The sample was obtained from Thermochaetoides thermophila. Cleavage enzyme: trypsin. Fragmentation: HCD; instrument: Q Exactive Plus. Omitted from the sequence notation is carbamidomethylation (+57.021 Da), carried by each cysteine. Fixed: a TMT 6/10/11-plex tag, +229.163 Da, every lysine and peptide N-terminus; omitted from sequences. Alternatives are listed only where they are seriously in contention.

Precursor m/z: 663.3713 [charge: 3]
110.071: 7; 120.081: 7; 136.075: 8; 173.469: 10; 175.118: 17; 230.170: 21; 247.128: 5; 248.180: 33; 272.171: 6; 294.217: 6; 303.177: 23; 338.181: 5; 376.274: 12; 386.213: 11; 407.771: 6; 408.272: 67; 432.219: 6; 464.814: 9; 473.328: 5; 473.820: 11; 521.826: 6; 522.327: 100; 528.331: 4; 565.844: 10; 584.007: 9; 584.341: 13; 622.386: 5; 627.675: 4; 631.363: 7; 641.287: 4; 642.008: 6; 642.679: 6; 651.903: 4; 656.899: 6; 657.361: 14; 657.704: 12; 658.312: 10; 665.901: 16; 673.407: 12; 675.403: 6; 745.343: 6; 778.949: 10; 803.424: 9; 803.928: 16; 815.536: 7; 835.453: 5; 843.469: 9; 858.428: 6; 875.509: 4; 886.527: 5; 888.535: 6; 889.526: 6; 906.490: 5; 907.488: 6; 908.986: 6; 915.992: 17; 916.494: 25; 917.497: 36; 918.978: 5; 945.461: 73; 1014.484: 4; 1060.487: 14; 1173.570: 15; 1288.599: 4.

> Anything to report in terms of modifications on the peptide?
Yes: deamidation on N5.

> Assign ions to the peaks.
y1 +R at 175.12 | y2 +Q at 303.18 | y3 +E at 432.22 | y5 +PE at 658.31 | y6 +S at 745.34 | y7 +L at 858.43 | y8 +S at 945.46 | y9 +N[Deamidated] at 1060.49 | y10 +I at 1173.57 | y11 +D at 1288.60 | b1^2+ +K at 294.22 | b3 +ID at 815.54 | b3^2+ at 408.27 | b4^2+ +I at 464.81 | b5^2+ +N[Deamidated] at 522.33 | b6^2+ +S at 565.84 | b7^2+ +L at 622.39 | b8^2+ +S at 665.90 | b10^2+ +PE at 778.95 | b11^2+ +E at 843.47 | y5-NH3 at 641.29 | b8-H2O^2+ at 656.90 | intact tag at 230.17

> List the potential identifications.
1) KIDIN[Deamidated]SLSPEEQR: 99%

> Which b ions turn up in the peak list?
b1, b3, b4, b5, b6, b7, b8, b10 and b11.

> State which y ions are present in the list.
y1, y2, y3, y5, y6, y7, y8, y9, y10 and y11.

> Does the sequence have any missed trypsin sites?
Uncut after K1; total 1.

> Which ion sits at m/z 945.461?
Peak m/z 945.461 -> y8: the last 8 residues (SLSPEEQR), charge 1+.